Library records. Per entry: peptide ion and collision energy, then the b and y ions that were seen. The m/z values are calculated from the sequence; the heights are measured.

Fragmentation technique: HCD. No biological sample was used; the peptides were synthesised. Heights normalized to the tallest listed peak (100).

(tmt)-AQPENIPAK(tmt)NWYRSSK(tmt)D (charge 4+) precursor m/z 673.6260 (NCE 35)
301.207[30] (b1);429.266[100] (b2);491.303[4] (y2);578.335[9] (y3);
604.005[74] (y11³⁺);641.700[13] (y12³⁺);642.830[4] (y8²⁺);655.361[43] (b4);
665.367[26] (y4);676.379[9] (b13³⁺);679.714[13] (y13³⁺);704.422[9] (b9²⁺);
755.079[48] (y15³⁺);761.443[4] (b10²⁺);769.404[87] (b5);797.766[4] (y16³⁺);
821.459[30] (y9²⁺);854.483[9] (b11²⁺);856.978[9] (y10²⁺);882.488[17] (b6);
905.504[96] (y11²⁺);962.046[4] (y12²⁺);1132.115[13] (y15²⁺)

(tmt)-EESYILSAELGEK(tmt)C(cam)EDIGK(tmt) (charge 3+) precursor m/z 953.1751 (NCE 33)
359.213[24] (b1);376.276[17] (y1);433.297[40] (y2);488.255[32] (b2);
546.381[100] (y3);575.287[21] (b3);654.373[42] (y7²⁺);661.408[20] (y4);
718.895[8] (y8²⁺);738.351[36] (b4);747.405[30] (y9²⁺);790.451[8] (y5);
803.947[44] (y10²⁺);851.435[47] (b5);868.469[13] (y11²⁺);903.987[18] (y12²⁺);
950.481[21] (y6);954.522[40] (b13²⁺);964.519[35] (b6);1004.045[24] (y14²⁺);
1034.537[9] (b14²⁺);1051.551[12] (b7);1060.587[15] (y15²⁺);1099.059[6] (b15²⁺);
1142.119[7] (y16²⁺);1156.572[53] (b16²⁺);1185.635[14] (y17²⁺);1213.114[7] (b17²⁺);
1250.156[16] (y18²⁺);1251.631[17] (b9);1364.715[4] (b10);1493.803[5] (y9)

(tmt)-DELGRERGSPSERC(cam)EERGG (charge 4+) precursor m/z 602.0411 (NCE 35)
345.197[100] (b1);418.204[100] (y4);432.193[50] (y7²⁺);474.240[100] (b2);
644.642[100] (y17³⁺);687.656[100] (y18³⁺)

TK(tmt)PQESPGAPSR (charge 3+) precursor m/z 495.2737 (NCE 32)
175.119[5] (y1);292.661[14] (y6²⁺);336.177[2] (y7²⁺);342.716[1] (b4²⁺);
359.204[9] (y3);407.237[2] (b5²⁺);430.241[3] (y4);450.753[2] (b6²⁺);
459.313[100] (b2);487.262[15] (y5);513.254[20] (y10²⁺);584.315[68] (y6);
671.347[35] (y7);684.424[3] (b4);800.390[38] (y8);813.467[4] (b5);
900.499[4] (b6);928.448[11] (y9);1025.501[3] (y10)

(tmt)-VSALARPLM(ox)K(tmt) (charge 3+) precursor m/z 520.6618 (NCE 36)
318.701[2] (y3²⁺);329.239[16] (b1);367.228[13] (y4²⁺);376.276[18] (y1);
414.269[63] (b6²⁺);416.271[7] (b2);480.797[1] (y6²⁺);487.308[26] (b3);
519.337[3] (b8²⁺);523.311[9] (y2);537.339[1] (y7²⁺);572.857[2] (y8²⁺);
592.855[2] (b9²⁺);600.392[36] (b4);616.373[12] (y9²⁺);636.395[5] (y3);
671.429[100] (b5);733.448[14] (y4);827.530[2] (b6)

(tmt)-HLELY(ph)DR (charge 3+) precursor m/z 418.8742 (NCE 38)
175.119[31] (y1);184.118[14] (b1²⁺);240.660[2] (b2²⁺);290.146[8] (y2);
305.182[5] (b3²⁺);323.633[2] (y4²⁺);367.229[100] (b1);480.313[14] (b2);
533.176[27] (y3);609.356[9] (b3);646.260[28] (y4);775.302[4] (y5);
888.386[1] (y6)

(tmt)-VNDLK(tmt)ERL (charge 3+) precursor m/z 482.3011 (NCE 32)
132.102[5] (y1);288.203[14] (y2);329.239[5] (b1);387.755[31] (y4²⁺);
417.246[3] (y3);443.282[4] (b2);444.297[100] (y5²⁺);501.811[2] (y6²⁺);
514.829[25] (b5²⁺);558.308[46] (b3);558.832[5] (y7²⁺);579.350[20] (b6²⁺)

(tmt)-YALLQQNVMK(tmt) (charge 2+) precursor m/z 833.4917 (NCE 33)
376.276[88] (y1);393.234[58] (b1);464.271[88] (b2);507.316[34] (y2);
577.355[100] (b3);606.385[26] (y3);690.439[64] (b4);720.428[44] (y4);
818.497[44] (b5);848.486[40] (y5);946.556[28] (b6);976.545[42] (y6);
1060.599[20] (b7);1089.629[30] (y7);1159.667[22] (b8)

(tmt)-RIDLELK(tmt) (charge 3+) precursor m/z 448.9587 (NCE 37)
193.639[8] (b1²⁺);245.184[1] (y2²⁺);250.181[1] (b2²⁺);307.695[100] (b3²⁺);
364.237[3] (b4²⁺);376.276[35] (y1);386.271[3] (b1);428.758[16] (b5²⁺);
485.300[3] (b6²⁺);489.360[32] (y2);499.355[1] (b2);614.382[8] (b3);
618.402[14] (y3);727.466[2] (b4);731.486[21] (y4);846.513[2] (y5);
856.509[8] (b5);959.597[2] (y6);969.593[3] (b6)

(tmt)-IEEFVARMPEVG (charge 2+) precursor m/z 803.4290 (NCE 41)
175.108[7] (y2);343.254[72] (b1);401.203[35] (y4);472.297[47] (b2);
537.811[52] (b7²⁺);601.339[78] (b3);688.345[11] (y6);716.379[19] (b10²⁺);
748.408[100] (b4);759.382[16] (y7);847.476[69] (b5);858.450[11] (y8);
918.513[32] (b6);1005.519[36] (y9);1134.561[25] (y10);1263.604[29] (y11)

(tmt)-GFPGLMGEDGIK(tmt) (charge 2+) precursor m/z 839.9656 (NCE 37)
287.192[74] (b1);376.276[91] (y1);434.260[79] (b2);489.360[12] (y2);
531.313[4] (b3);546.381[100] (y3);588.334[19] (b4);623.339[3] (y10²⁺);
661.408[22] (y4);701.418[21] (b5);790.451[11] (y5);832.459[15] (b6);
847.472[22] (y6);889.480[4] (b7);978.513[13] (y7);1018.523[8] (b8);
1133.550[15] (b9);1148.618[4] (y9);1245.671[12] (y10)

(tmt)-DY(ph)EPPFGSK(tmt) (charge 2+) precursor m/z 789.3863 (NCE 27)
345.197[13] (b1);376.276[31] (y1);463.308[15] (y2);520.329[20] (y3);
588.227[6] (b2);717.269[96] (b3);764.450[10] (y5);814.322[11] (b4);
861.503[100] (y6);990.546[4] (y7);1058.443[11] (b6);1115.465[7] (b7);
1202.497[5] (b8);1233.575[8] (y8)

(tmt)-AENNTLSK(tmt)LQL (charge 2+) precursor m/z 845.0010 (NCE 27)
260.160[2] (y2);301.207[16] (b1);373.245[1] (y3);430.250[21] (b2);
544.293[6] (b3);658.336[9] (b4);658.882[35] (b8²⁺);715.424[63] (b9²⁺);
730.502[6] (y4);759.383[8] (b5);779.454[100] (b10²⁺);817.534[17] (y5);
872.468[11] (b6);959.500[4] (b7);1031.666[4] (y7);1145.709[3] (y8);
1259.752[6] (y9)

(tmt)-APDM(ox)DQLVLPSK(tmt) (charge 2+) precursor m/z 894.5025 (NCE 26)
301.207[41] (b1);376.276[9] (y1);463.308[2] (y2);513.287[37] (b3);
560.361[100] (y3);660.322[2] (b4);673.445[41] (y4);744.402[20] (y11²⁺);
772.513[14] (y5);775.349[19] (b5);903.408[5] (b6);1013.656[21] (y7);
1016.492[8] (b7);1115.560[21] (b8);1128.683[3] (y8);1228.645[36] (b9);
1275.718[13] (y9);1412.729[2] (b11);1487.798[16] (y11)